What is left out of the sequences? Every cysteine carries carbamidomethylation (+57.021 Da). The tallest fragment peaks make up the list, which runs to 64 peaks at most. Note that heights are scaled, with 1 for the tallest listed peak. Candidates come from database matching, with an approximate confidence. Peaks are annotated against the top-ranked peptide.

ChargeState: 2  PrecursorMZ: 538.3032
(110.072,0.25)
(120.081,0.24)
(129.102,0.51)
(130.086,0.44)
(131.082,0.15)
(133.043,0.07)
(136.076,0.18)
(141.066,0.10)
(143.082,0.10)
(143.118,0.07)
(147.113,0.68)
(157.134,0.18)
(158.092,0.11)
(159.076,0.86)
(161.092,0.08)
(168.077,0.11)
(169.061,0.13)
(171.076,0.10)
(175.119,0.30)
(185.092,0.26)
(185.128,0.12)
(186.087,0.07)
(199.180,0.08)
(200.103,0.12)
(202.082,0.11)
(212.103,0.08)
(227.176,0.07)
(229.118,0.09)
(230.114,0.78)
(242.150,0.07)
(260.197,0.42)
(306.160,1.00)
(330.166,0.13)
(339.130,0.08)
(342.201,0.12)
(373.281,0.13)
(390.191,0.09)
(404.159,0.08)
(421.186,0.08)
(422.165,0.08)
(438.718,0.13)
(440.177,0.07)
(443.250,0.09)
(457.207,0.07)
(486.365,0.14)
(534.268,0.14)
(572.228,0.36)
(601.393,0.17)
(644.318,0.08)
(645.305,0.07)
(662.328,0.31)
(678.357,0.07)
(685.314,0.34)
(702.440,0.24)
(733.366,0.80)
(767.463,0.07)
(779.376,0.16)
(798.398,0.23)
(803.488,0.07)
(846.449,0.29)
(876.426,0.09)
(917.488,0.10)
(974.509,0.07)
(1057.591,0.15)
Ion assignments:
y_1-H2O	129.102
y_1-NH3	130.086
y_1	147.113
a_2	158.092
b_2-H2O	168.077
b_2-NH3	169.061
b_2	186.087
y_2	260.197
int TDL	330.166
int DLL	342.201
y_3	373.281
int TDLL	443.250
b_5-H2O	457.207
y_4	486.365
b_6-H2O	572.228
y_5	601.393
b_7-H2O	685.314
y_6	702.440
b_8-H2O	798.398
y_7	803.488
Proposed sequence: QGSTTDLLLK
Match probability: 0.99
Modifications: none
Theoretical neutral mass: 1074.5921 Da
Mass error: -0.2 ppm
Intensity explained: 35%
Cleavages seen: 8 of 9
Stretches of unproven order: Q1-G2

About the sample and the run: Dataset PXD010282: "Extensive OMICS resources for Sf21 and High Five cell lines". Species in the dataset: Spodoptera frugiperda and Trichoplusia ni. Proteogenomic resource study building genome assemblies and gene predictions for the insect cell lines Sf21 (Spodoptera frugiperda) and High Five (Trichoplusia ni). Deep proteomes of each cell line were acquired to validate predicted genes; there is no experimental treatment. The sample: strain: Sf21; material: cells; extract: tryptic peptides, high pH reversed-phase prefractionated; method: MaxQuant Andromeda peak list, HCD FTMS. Proteins were proteolysed with trypsin. Where isotope peaks gave a fragment's charge, it was converted to its singly charged m/z.